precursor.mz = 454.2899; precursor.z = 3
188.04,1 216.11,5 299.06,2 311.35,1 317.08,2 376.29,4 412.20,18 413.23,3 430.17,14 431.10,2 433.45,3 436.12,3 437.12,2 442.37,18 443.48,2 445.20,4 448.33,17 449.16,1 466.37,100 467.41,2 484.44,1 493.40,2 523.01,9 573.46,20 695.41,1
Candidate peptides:
  NTTIPTK[+229.1629]K[+229.1629] (prob. 99%)
Elemental formula: C55[13C]8H111N13[15N]2O17
Theoretical neutral mass: 1359.8491 Da
Cleavages seen: 4 of 7
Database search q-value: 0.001
Protein: Stress-70 protein, mitochondrial (HSPA9, P38646)
Protein positions: 461-468
Species: Homo sapiens
Observed mass: 1359.848 Da
Peak assignments:
466.37  y4^2
573.46  y6^2
412.20  b4-H2O
448.33  precursor-H2O^3
430.17  b4
523.01  y5^2
216.11  b2
376.29  y1
493.40  b7^2
431.10  b4+i

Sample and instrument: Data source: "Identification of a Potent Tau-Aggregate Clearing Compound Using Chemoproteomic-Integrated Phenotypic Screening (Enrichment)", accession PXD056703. Origin (species): Homo sapiens. Sample details: strain: SH-SY5Y; material: cell lysate; extract: streptavidin enrichment of probe-labelled proteins. The peptides come from proteins digested with trypsin. How were the spectra acquired? On Orbitrap Fusion Lumos, using CID. Fragment masses are of low resolution, good to about 0.5 m/z.